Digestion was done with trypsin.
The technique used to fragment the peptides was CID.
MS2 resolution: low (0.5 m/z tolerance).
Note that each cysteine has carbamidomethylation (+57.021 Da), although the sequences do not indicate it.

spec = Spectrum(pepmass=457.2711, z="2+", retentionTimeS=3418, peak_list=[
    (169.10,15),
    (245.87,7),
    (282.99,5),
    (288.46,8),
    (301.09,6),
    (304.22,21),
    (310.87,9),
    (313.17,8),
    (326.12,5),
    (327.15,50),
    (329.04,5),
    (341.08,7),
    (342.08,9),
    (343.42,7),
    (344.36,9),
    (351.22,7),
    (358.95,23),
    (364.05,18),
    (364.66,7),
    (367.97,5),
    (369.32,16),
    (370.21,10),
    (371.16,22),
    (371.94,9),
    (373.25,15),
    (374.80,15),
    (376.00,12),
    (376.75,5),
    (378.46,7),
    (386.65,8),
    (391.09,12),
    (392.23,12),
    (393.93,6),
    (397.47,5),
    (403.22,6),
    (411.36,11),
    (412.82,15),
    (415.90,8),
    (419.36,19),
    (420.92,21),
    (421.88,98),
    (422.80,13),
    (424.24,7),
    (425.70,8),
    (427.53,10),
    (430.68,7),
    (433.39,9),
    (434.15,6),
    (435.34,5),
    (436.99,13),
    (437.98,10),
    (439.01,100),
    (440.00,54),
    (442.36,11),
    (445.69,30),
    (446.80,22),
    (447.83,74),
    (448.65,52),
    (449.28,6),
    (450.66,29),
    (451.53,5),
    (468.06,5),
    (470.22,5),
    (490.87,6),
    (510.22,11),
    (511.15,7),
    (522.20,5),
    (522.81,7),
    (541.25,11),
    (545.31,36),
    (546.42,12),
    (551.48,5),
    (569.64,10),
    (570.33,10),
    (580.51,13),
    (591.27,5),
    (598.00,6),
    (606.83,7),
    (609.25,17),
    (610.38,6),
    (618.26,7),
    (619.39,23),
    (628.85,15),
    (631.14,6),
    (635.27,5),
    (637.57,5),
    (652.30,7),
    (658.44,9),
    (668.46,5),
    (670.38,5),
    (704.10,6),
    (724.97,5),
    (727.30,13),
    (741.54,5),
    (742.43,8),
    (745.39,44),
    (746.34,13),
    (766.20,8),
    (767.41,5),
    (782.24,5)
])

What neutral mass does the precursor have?
The calculation (m/z − 1.00728) × 2 returns 912.528 Da.

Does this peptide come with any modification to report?
Nope.

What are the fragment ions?
373.25 [y(3) +LLK], 545.31 [y(5) +GD], 658.44 [y(6) +L], 745.39 [y(7) +S], 421.88 [y(8)^2 +P], 169.10 [b(2) +AP], 369.32 [b(4) +SL], 541.25 [b(6) +GD], 351.22 [b(4)-18], 447.83 [prec-18^2], 546.42 [y(5) 13C], 746.34 [y(7) 13C]

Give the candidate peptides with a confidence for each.
APSLGDLLK
Probability correct: 0.99

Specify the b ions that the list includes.
b2, b4 and b6.

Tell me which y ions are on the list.
y3, y5, y6, y7 and y8.

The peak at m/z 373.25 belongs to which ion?
Identity of m/z 373.25: y(3) - the last 3 residues (LLK), charge 1+.

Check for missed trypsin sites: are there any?
Zero.